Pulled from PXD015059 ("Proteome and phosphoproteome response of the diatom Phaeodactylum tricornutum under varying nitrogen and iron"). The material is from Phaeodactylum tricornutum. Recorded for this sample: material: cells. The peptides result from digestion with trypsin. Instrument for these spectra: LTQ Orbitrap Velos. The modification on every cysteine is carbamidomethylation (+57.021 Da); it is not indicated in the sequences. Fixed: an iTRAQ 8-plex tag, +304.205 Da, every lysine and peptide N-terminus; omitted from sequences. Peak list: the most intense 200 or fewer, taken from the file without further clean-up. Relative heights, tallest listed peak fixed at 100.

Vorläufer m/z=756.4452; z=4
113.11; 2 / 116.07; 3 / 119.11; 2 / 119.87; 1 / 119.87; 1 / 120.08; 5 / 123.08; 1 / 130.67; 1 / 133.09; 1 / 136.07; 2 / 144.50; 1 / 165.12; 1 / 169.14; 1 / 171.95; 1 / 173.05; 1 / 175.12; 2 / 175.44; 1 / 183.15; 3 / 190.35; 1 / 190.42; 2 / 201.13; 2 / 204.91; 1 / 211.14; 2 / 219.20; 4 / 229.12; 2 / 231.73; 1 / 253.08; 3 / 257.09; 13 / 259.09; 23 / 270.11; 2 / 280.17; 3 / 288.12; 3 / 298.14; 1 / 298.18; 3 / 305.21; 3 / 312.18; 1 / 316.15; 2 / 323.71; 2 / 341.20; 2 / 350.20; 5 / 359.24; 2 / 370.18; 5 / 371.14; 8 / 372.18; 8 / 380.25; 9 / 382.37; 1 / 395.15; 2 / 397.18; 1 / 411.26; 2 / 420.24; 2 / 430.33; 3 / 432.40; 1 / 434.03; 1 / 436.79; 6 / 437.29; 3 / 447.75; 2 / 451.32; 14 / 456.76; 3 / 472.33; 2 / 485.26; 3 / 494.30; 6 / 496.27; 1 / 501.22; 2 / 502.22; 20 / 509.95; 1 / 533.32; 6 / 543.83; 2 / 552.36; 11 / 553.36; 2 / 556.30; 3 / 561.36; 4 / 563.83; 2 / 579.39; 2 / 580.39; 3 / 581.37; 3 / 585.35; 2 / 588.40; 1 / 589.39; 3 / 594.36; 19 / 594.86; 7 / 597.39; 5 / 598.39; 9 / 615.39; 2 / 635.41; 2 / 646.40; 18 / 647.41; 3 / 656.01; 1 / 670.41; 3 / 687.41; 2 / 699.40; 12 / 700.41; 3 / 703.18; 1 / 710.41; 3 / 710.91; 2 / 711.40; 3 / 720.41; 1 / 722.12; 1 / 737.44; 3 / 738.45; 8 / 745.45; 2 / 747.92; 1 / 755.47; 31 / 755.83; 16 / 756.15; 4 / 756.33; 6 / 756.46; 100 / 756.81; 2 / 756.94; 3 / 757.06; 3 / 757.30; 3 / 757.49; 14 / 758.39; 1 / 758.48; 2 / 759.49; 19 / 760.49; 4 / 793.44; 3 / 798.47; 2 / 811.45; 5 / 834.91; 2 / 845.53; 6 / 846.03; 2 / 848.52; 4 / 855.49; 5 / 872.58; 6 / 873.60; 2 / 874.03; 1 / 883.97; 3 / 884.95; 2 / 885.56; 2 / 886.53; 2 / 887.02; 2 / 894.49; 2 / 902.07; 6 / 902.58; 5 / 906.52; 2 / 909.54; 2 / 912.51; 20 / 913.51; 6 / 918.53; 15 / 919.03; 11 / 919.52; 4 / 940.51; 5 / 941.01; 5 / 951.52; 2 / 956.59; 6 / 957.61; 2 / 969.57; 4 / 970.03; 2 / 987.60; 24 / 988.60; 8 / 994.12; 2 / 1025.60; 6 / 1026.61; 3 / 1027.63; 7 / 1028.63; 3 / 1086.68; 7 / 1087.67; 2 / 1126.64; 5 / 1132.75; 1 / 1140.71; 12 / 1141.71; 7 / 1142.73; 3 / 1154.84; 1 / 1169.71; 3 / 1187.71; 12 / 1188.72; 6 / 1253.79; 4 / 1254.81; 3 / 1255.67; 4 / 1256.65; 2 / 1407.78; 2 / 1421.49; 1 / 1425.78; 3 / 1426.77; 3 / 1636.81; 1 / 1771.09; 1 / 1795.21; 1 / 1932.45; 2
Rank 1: DILLLDVTPLSLGIETLGGVM[Oxidation]TK (99%)
Modified residues: oxidation on M21; Formula: C122[13C]14H236N30[15N]2O41S; Share of listed intensity explained: 31%; Bonds covered: 18 of 22; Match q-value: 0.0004; Species: Phaeodactylum tricornutum; Observed mass: 3021.752 Da; Order not shown by the fragments: P9-L12, G13-I14
Assignments:
* 451.32 = y1
* 552.36 = y2
* 699.40 = y3
* 350.20 = y3^2+
* 798.47 = y4
* 855.49 = y5
* 912.51 = y6
* 456.76 = y6^2+
* 1025.60 = y7
* 1126.64 = y8
* 563.83 = y8^2+
* 1255.67 = y9
* 1425.78 = y11
* 918.53 = y15^2+
* 420.24 = b1
* 533.32 = b2
* 646.40 = b3
* 759.49 = b4
* 872.58 = b5
* 987.60 = b6
* 1086.68 = b7
* 1187.71 = b8
* 341.20 = y3-18^2+
* 848.52 = y6-64
* 894.49 = y6-18
* 447.75 = y6-18^2+
* 1407.78 = y11-18
* 886.53 = y15-64^2+
* 1169.71 = b8-18
* 280.17 = int VTP-18
* 298.14 = int DVT-18
* 298.18 = int VTP
* 316.15 = int DVT
* 411.26 = int VTPL
* 581.37 = int PLSLGI
* 113.11 = reporter ion
* 119.11 = reporter ion
* 553.36 = y2 isotope
* 647.41 = b3 isotope
* 760.49 = b4 isotope
* 887.02 = y15-64^2+ isotope
* 913.51 = y6 isotope
* 919.03 = y15^2+ isotope
* 988.60 = b6 isotope
* 1188.72 = b8 isotope